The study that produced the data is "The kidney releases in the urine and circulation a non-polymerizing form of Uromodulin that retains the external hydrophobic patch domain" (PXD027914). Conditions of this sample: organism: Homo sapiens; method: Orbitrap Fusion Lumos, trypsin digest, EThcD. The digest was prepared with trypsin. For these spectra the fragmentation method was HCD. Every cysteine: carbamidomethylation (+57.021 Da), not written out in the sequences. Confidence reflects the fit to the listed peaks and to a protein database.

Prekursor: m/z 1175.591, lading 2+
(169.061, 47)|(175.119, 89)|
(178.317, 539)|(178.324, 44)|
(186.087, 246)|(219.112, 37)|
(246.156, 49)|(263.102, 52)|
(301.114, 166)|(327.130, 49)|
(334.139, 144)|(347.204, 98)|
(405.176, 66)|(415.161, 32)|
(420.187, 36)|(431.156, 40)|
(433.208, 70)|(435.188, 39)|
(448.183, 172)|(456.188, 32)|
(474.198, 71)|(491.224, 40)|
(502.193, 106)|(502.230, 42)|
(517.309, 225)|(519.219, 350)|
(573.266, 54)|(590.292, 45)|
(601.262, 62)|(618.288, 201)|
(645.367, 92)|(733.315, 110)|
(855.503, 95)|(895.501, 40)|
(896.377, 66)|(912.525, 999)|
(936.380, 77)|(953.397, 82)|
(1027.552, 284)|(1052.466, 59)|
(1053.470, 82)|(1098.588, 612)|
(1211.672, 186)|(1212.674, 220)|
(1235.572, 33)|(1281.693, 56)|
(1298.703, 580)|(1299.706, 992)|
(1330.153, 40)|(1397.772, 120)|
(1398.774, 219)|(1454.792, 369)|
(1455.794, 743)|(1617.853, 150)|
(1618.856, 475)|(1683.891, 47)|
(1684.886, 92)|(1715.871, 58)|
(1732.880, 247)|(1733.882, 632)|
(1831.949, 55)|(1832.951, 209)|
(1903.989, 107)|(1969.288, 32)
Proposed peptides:
* NADFAVDYGVSIADGPLQGLTAR - favoured, 75%
* NADFAVDYGVSLADGPLQGLTAR - outside chance, 25%
I/L variants: identical fragment masses.
Assigned peaks (top candidate): 169.061 b(2)-NH3; 175.119 y(1); 186.087 b(2); 219.112 internal FA; 246.156 y(2); 263.102 internal DF; 301.114 b(3); 334.139 internal ADF; 347.204 y(3); 405.176 internal ADFA; 420.187 a(4); 431.156 b(4)-NH3; 433.208 internal DFAV; 435.188 internal VDYG; 448.183 b(4); 491.224 a(5); 502.193 b(5)-NH3; 517.309 y(5); 519.219 b(5); 590.292 a(6); 601.262 b(6)-NH3; 618.288 b(6); 645.367 y(6); 733.315 b(7); 855.503 y(8); 895.501 y(9)-NH3; 896.377 b(8); 912.525 y(9); 936.380 b(9)-NH3; 953.397 b(9); 1027.552 y(10); 1052.466 b(10); 1098.588 y(11); 1211.672 y(12); 1212.674 y(12) isotope; 1298.703 y(13); 1397.772 y(14); 1454.792 y(15); 1617.853 y(16); 1715.871 y(17)-NH3; 1732.880 y(17); 1831.949 y(18)